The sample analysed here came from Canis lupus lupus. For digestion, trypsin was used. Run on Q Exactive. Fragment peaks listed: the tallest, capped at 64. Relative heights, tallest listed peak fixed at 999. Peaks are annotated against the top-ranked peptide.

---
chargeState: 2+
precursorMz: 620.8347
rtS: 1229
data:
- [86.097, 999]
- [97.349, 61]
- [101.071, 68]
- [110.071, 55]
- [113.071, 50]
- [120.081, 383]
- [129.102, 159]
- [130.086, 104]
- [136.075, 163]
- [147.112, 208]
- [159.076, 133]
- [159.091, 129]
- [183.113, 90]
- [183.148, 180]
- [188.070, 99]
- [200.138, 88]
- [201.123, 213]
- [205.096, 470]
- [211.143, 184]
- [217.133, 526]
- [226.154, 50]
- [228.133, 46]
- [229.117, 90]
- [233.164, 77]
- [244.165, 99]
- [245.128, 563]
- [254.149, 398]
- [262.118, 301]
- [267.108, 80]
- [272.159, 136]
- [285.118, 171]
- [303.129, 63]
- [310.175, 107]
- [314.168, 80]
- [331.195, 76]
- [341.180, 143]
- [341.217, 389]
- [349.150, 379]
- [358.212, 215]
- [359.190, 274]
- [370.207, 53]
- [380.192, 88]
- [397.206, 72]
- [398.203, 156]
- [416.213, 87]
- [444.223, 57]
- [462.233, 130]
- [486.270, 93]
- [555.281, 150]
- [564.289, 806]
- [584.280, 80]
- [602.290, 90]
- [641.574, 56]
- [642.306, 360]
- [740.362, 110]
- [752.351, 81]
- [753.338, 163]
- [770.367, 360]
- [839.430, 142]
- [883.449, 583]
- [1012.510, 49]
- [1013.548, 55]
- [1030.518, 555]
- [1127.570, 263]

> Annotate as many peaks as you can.
147.112 y1, 310.175 y2, 397.206 y3, 555.281 y5, 642.306 y6, 770.367 y7, 883.449 y8, 1030.518 y9, 1127.570 y10, 564.289 y10++, 211.143 b2, 358.212 b3, 129.102 y1-H2O, 130.086 y1-NH3, 752.351 y7-H2O, 753.338 y7-NH3, 1012.510 y9-H2O, 183.148 a2, 159.076 int(GT), 217.133 int(PF-CO), 245.128 int(PF), 486.270 int(PFLQ), 86.097 immonium L/I, 101.071 immonium Q, 120.081 immonium F, 136.075 immonium Y

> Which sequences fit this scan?
* IPFLQSGTSYK (99%)

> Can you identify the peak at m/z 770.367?
m/z 770.367 = y7; the last 7 residues (QSGTSYK), charge 1+.